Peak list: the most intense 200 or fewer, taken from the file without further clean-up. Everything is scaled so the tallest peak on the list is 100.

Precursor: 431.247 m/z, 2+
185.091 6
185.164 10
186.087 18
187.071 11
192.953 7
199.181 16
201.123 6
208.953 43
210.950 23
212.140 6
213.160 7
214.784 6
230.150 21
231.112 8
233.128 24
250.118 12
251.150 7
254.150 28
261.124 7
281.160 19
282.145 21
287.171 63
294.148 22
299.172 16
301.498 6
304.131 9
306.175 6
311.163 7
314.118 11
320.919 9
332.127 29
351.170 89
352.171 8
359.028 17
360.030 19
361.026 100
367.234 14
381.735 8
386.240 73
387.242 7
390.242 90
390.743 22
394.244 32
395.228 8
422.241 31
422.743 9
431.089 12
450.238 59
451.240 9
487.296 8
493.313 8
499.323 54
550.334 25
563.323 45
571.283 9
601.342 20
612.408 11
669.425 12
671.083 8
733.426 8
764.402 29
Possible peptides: {"QGILVGM[Oxidation]K": "firm"}
Molecular formula: C37H68N10O11S
Matched intensity: 51%
Bond coverage: 6 of 7
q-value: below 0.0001
Protein's organism: Chlorobaculum tepidum
Measured neutral mass: 860.479 Da
Order not fixed by the main ion series: M7-K8
Fragment assignments: 186.087 is b2, 230.150 is y2-CH4SO, 281.160 is b3-H2O, 282.145 is b3-NH3, 287.171 is y3-CH4SO, 294.148 is y2, 299.172 is b3, 304.131 is VGM[Oxidation] internal, 351.170 is y3, 352.171 is y3 isotope, 386.240 is y4-CH4SO, 387.242 is y4-CH4SO isotope, 394.244 is b4-H2O, 395.228 is b4-NH3, 422.241 is parent-H2O++, 422.743 is parent-H2O++ isotope, 450.238 is y4, 451.240 is y4 isotope, 493.313 is b5-H2O, 499.323 is y5-CH4SO, 550.334 is b6-H2O, 563.323 is y5, 612.408 is y6-CH4SO, 669.425 is y7-CH4SO, 733.426 is y7

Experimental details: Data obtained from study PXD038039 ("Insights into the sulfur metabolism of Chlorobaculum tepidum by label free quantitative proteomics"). The sample was obtained from Chlorobaculum tepidum TLS. Experimental condition: material: whole cell lysate; time: 40 hours post incubation. Digestion enzyme: trypsin. Note that fragmentation was by HCD.